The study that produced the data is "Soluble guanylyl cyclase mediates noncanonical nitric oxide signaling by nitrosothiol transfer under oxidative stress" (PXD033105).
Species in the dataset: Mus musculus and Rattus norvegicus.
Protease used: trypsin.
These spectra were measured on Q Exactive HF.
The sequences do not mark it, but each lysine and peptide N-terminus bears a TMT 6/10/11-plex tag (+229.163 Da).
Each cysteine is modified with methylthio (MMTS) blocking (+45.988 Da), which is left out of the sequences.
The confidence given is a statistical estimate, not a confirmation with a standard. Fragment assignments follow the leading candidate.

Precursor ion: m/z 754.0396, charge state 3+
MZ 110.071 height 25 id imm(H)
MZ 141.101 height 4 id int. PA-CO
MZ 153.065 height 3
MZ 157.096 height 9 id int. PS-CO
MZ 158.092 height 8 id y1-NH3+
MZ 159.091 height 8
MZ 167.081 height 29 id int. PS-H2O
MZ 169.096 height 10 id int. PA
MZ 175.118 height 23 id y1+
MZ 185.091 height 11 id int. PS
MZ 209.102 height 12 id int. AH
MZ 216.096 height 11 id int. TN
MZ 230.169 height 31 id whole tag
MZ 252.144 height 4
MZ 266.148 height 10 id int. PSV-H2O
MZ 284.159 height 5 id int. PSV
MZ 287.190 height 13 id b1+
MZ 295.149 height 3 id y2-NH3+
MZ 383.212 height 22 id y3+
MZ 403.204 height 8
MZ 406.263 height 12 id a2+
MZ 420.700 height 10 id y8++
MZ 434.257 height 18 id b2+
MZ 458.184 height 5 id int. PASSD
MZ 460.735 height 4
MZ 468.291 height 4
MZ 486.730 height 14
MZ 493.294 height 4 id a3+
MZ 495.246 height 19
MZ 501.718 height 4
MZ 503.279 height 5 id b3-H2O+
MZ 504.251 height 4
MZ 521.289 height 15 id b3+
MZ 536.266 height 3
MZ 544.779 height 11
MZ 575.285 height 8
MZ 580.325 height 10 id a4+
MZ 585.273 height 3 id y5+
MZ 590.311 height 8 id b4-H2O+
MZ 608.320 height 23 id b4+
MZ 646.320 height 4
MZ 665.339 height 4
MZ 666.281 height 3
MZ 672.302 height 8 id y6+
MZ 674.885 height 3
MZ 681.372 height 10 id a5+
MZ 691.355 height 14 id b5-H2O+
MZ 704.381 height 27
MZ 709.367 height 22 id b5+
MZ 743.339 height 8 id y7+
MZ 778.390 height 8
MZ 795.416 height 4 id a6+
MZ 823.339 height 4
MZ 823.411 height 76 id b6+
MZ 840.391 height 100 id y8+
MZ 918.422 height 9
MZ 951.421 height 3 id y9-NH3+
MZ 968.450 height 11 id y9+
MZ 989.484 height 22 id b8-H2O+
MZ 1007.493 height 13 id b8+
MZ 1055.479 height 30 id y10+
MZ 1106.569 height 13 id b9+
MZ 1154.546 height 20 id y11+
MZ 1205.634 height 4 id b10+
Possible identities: {"GFSSTNPSVVSQPASSDAHR": "99%"}
Mods: only the fixed ones
Chemical formula: C92[13C]4H151N28[15N]O34
Monoisotopic mass: 2259.1083 Da
Mass error: -5.0 ppm
Explained intensity: 82%
Bonds covered: 16 of 19
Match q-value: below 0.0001
Protein: Disabled homolog 2 (Dab2, O88797)
Location: 741-760
Neutral mass: 2259.097 Da